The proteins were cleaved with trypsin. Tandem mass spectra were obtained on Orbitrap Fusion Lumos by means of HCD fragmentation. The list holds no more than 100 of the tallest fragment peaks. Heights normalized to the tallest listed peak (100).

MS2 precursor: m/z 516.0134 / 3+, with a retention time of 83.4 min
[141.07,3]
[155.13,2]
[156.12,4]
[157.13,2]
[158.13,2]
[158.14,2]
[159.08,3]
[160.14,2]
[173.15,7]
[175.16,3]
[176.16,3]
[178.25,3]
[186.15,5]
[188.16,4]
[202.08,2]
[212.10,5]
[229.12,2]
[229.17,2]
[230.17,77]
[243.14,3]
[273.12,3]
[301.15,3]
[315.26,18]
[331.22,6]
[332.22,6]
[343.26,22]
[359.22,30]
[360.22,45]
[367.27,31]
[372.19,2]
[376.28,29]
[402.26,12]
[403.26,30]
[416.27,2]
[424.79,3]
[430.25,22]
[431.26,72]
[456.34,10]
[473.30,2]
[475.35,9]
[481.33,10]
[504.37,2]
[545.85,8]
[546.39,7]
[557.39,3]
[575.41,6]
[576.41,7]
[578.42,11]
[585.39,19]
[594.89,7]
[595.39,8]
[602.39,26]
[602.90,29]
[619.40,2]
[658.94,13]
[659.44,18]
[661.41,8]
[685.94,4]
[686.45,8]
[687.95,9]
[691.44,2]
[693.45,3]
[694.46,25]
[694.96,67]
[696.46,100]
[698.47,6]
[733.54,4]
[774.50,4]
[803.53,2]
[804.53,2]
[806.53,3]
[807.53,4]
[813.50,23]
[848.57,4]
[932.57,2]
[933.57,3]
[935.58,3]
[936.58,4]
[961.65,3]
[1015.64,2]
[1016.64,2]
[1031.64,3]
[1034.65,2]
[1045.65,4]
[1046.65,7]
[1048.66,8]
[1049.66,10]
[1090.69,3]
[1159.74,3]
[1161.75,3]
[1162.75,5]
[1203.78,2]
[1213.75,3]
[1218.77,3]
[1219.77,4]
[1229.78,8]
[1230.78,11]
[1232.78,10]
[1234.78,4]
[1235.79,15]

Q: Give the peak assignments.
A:
376.28	y1
733.54	y2
367.27	y2++
848.57	y3
424.79	y3++
961.65	y4
481.33	y4++
1090.69	y5
545.85	y5++
1203.78	y6
602.39	y6++
343.26	b1
456.34	b2
585.39	b3
698.47	b4
813.50	b5
416.27	y3-NH3++
315.26	a1
557.39	a3
230.17	tag ion
602.90	y6++ isotope

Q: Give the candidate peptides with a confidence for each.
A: (tmt)-ILEIDK(tmt)K(tmt), very high

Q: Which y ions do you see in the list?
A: y1, y2, y3, y4, y5 and y6.

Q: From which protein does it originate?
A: FAD linked oxidase domain protein (Dhaf_4383, B8FVI6), residues 86 to 92.

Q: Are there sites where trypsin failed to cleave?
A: 1, namely after K6.

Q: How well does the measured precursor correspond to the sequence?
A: theoretical_mz=516.0109; error=+4.8 ppm.